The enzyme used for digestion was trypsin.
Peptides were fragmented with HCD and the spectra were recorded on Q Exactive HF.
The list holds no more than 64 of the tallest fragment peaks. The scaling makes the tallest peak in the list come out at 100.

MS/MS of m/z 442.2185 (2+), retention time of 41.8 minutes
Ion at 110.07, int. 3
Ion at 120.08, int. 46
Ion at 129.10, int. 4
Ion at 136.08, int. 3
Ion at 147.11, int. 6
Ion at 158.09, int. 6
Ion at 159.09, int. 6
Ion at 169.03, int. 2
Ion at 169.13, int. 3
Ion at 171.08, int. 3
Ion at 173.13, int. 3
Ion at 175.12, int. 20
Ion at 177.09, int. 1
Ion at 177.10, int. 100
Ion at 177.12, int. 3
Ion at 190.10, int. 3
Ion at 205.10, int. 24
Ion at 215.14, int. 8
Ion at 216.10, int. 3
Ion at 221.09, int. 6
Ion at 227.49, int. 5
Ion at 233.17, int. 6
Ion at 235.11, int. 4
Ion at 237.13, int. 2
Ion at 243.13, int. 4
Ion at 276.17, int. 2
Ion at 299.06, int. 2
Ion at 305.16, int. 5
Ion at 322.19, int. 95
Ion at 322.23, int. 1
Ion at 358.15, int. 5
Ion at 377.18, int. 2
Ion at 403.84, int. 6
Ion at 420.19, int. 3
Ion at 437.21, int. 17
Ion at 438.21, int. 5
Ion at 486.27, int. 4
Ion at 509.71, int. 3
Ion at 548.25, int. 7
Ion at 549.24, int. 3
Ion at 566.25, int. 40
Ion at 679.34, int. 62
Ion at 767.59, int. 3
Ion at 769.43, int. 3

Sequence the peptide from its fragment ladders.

The neutral mass of the precursor (m/z 442.2185, 2+) is 882.422 Da.

Stepping through the y ions from the C-terminus, beginning from water plus a proton (19.018):
y1 175.12: +156.10 = R
y2 322.19: +147.07 = F
y3 437.21: +115.02 = D
y4 566.25: +129.04 = E
y5 679.34: +113.09 = L/I
MH+ - last y ion: 204.09 = possibly F + G (order not shown)

Reading, N- to C-terminus: [gap 204.09]LEDFR (unresolved stretches are given as masses). L stands for leucine or isoleucine, which have the same mass.

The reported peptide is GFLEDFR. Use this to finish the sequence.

GF accounts for the 204.09 gap (calc. 204.090).
Calculated mass 882.424 Da; observed 882.422 Da.

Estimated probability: 0.98
Annotated peaks:
a2 177.10
y2 322.19
y5 679.34
F immonium 120.08
y4 566.25
b2 205.10
y1 175.12
y3 437.21
int. LE-28 215.14
y4-18 548.25
y1-17 158.09
y2-17 305.16
int. LE 243.13
y3-17 420.19